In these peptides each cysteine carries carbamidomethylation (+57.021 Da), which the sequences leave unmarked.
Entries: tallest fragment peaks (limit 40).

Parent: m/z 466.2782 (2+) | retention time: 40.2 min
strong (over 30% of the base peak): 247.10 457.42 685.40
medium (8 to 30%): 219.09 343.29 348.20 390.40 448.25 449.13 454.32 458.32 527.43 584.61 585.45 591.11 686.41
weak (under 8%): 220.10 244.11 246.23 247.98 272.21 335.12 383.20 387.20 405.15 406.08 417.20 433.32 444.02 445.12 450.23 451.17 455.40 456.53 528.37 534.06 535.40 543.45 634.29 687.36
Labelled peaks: a2 219.09, y2 246.23, b2 247.10, y7²⁺ 343.29, b3 348.20, b4-H2O 387.20, b4 405.15, precursor-H2O²⁺ 457.42, y5 527.43, y5 13C 528.37, y6 584.61, y6 13C 585.45, y7 685.40
Candidate: FVTGPIAAR
ID confidence: near certain
Other contenders: n/a
Theoretical neutral mass: 930.5287 Da
Precursor error: +14.1 ppm
Intensity explained: 64%
Backbone bonds with an ion: 4 of 8
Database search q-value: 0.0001
Measured neutral mass: 930.542 Da

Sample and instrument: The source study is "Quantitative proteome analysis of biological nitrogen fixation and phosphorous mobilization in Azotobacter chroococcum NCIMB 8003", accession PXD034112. Label-free quantitative proteomics of the free-living diazotroph Azotobacter chroococcum grown under nitrogen-fixing (diazotrophic) and/or phosphorus-mobilizing conditions. Cells were sampled at matched growth and consumption rates to compare proteome changes between conditions. The dataset was later reanalysed to test how statistical methods affect functional enrichment. The sample: organism: Azotobacter chroococcum; strain: NCIMB 8003; material: cells. Protease: trypsin. Run on Orbitrap Fusion, fragmented with CID. Low-resolution MS/MS; allow 0.5 m/z on fragment masses.